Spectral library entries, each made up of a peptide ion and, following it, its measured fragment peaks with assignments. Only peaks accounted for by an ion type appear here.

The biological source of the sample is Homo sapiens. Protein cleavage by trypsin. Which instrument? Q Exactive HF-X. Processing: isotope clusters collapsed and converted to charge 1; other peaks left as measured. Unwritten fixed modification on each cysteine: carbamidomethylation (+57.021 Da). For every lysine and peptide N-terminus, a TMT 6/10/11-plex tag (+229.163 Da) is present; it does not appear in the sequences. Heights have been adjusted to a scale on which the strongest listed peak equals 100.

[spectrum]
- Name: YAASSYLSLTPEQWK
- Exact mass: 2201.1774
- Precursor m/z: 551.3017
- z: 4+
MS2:
#1 101.0709=11 "Q immonium"
#2 136.0757=96 "Y immonium"
#3 159.0916=85 "W immonium"
#4 173.1284=17 "int(LS-CO)"
#5 199.1076=22 "int(TP)"
#6 201.1232=18 "int(LS)"
#7 227.1025=27 "int(PE)"
#8 230.1700=55 "intact tag"
#9 355.1611=18 "int(PEQ)"
#10 376.2755=100 "y1"
#11 393.2330=17 "b1"
#12 464.2705=32 "b2"
#13 535.3075=31 "b3"
#14 545.3286=11 "y2-NH3"
#15 562.3550=70 "y2"
#16 604.3292=11 "b4-H2O"
#17 622.3395=28 "b4"
#18 673.3868=16 "y3-NH3"
#19 690.4132=22 "y3"
#20 691.3616=44 "b5-H2O"
#21 709.3716=59 "b5"
#22 854.4250=12 "b6-H2O"
#23 872.4345=27 "b6"
#24 916.5088=47 "y5"
P(correct): 99%

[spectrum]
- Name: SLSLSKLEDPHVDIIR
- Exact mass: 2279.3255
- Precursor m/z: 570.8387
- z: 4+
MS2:
#1 110.0712=32 "H immonium"
#2 175.1189=16 "y1"
#3 207.1240=10 "int(PH-CO)"
#4 209.1396=7 "int(HV-CO)"
#5 230.1701=27 "intact tag"
#6 235.1189=29 "int(PH)"
#7 237.1345=5 "int(HV)"
#8 317.2019=7 "b1"
#9 401.2871=22 "y3"
#10 430.2866=5 "b2"
#11 516.3143=32 "y4"
#12 615.3823=50 "y5"
#13 752.4410=67 "y6"
#14 849.4937=30 "y7"
#15 1046.6962=6 "a6"
#16 1074.6924=14 "b6"
#17 1187.7755=5 "b7"
#18 1316.8179=12 "b8"
#19 1413.8337=7 "b9-H2O"
#20 1431.8464=100 "b9"
P(correct): 99%